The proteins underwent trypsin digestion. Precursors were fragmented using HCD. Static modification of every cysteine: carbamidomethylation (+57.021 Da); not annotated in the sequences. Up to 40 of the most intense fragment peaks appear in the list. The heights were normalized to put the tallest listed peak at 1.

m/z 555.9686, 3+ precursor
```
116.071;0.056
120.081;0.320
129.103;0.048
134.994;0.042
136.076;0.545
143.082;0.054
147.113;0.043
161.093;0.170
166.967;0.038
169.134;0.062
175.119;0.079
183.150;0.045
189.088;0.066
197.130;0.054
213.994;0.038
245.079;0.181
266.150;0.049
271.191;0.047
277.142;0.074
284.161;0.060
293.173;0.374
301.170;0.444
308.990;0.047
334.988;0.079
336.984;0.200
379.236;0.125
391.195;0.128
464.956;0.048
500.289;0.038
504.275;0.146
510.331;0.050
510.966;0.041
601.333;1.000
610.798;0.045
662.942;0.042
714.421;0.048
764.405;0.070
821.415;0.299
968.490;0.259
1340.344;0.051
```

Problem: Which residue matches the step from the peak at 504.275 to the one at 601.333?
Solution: A gap of 97.058 fits proline (P), residue mass 97.053.

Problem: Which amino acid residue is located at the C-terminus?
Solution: Residue: arginine (R).

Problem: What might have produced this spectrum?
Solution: STPVSILFGYPLSER
Probability correct: 99%
Next best: -

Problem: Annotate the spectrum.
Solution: 120.081: immonium F; 136.076: immonium Y; 161.093: a2; 169.134: int(PV-CO); 175.119: y1; 189.088: b2; 197.130: int(PV); 266.150: int(PVS-H2O); 284.161: int(PVS); 301.170: y5(2+); 391.195: y3; 504.275: y4; 510.331: int(PVSIL); 601.333: y5; 764.405: y6; 821.415: y7; 968.490: y8

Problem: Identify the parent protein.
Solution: Ankyrin repeat domain-containing protein 12 (ANKRD12, Q6UB98), residues 120 to 134.

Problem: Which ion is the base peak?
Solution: For m/z 601.333, the assignment is y5: the last 5 residues (PLSER), charge 1+.

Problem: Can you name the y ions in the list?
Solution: y1, y3, y4, y5, y6, y7 and y8.

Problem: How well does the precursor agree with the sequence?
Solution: theoretical_mz=555.9664; error=+4.0 ppm.